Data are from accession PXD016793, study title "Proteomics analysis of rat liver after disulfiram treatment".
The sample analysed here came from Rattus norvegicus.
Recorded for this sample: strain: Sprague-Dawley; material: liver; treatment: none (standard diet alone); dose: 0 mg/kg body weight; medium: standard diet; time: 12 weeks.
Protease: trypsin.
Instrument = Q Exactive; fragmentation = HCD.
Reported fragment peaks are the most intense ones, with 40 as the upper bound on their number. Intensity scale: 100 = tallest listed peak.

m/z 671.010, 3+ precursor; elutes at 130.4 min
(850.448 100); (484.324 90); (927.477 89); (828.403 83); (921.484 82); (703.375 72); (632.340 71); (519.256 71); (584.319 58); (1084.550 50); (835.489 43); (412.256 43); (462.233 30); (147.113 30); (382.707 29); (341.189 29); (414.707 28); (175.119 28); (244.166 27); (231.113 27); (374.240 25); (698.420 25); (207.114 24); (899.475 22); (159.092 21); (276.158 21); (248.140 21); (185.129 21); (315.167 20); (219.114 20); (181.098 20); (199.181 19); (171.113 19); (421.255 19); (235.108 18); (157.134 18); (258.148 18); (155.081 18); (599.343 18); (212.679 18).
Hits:
* IIHGYPM(ox)VYAFALGWEK | 99%
Mods: oxidation on M7 | Bonds covered: 13 of 16 | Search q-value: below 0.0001 | Precursor neutral mass: 2010.008 Da
Peak labels: 147.113 (y1), 157.134 (AL-CO internal), 159.092 (imm. W), 171.113 (LG internal), 185.129 (AL internal), 199.181 (a2), 207.114 (YA-CO internal), 219.114 (AF internal), 235.108 (YA internal), 258.148 (y2-H2O), 276.158 (y2), 341.189 (b6^2), 414.707 (b7^2), 421.255 (b4), 462.233 (y3), 519.256 (y4), 584.319 (b5), 632.340 (y5), 703.375 (y6), 828.403 (b7), 850.448 (y7), 899.475 (a8), 921.484 (y8), 927.477 (b8), 1084.550 (y9)